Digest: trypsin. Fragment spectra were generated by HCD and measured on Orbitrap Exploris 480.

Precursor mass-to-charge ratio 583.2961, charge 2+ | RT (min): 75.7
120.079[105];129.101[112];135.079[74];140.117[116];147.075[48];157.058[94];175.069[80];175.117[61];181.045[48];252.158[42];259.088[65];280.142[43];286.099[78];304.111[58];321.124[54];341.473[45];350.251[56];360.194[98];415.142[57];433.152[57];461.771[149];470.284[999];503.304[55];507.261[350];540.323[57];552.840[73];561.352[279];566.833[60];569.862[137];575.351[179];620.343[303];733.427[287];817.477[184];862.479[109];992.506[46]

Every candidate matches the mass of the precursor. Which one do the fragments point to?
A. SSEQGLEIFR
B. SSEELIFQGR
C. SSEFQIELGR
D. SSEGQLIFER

Option B.

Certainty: 0.99
Fragment ions:
507.261: y4
620.343: y5
733.427: y6
120.079: imm(F)
360.194: y3
157.058: b2-H2O
175.069: b2
286.099: b3-H2O
175.117: y1
304.111: b3
415.142: b4-H2O
433.152: b4
147.075: a2